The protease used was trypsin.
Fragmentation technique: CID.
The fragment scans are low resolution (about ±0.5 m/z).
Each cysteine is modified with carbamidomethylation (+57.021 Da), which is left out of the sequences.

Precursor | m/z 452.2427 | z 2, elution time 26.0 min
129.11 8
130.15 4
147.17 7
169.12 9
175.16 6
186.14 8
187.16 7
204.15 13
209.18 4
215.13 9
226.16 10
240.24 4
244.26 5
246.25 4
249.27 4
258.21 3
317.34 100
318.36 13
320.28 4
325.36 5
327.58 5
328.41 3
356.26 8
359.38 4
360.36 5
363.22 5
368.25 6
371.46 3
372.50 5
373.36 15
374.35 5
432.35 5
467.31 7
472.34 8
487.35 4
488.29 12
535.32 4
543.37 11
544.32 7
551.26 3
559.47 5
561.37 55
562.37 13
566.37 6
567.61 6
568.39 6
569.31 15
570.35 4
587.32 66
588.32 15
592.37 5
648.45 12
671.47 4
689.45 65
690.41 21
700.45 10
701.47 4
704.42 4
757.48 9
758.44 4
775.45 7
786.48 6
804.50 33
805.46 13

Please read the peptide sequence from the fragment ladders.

For the precursor at m/z 452.2427 in charge state 2+, the neutral mass is 902.471 Da.

y series | from C-terminus | start H2O + H+ (19.018):
y1 147.17: +128.15 = K/Q
y2 204.15: +56.98 = G
y3 317.34: +113.19 = L/I
y4 432.35: +115.01 = D
y5 561.37: +129.02 = E
y6 689.45: +128.08 = K/Q
y7 804.50: +115.05 = D
From the last y ion up to MH+: 98.98 = V

Start at 1.007 (a proton) and follow the b series from the N-terminus:
b2 215.13: +214.12 = a gap that fits D + V, or L/I + T (order open)
b4 472.34: +257.21 = a gap that fits A + W, or C(+57.02) + P, or E + K/Q, or R + T (order open)
b5 587.32: +114.98 = D
b6 700.45: +113.13 = L/I
b7 757.48: +57.03 = G
From the end of the b ladder to the whole peptide (MH+, less water): 127.99 = K/Q

The sequence assigned to this spectrum is VDKEDLGK, and its computed mass is 902.471 Da. The steps do not tell L from I or K from Q, so the letters chosen there are not shown by the ladders.

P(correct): 0.99
Peak identities: [(129.11, "y1-H2O"), (147.17, "y1"), (204.15, "y2"), (215.13, "b2"), (317.34, "y3"), (325.36, "b3-H2O"), (432.35, "y4"), (472.34, "b4"), (543.37, "y5-H2O"), (561.37, "y5"), (562.37, "y5+i"), (569.31, "b5-H2O"), (587.32, "b5"), (588.32, "b5+i"), (671.47, "y6-H2O"), (689.45, "y6"), (690.41, "y6+i"), (700.45, "b6"), (701.47, "b6+i"), (757.48, "b7"), (758.44, "b7+i"), (786.48, "y7-H2O"), (804.50, "y7"), (805.46, "y7+i")]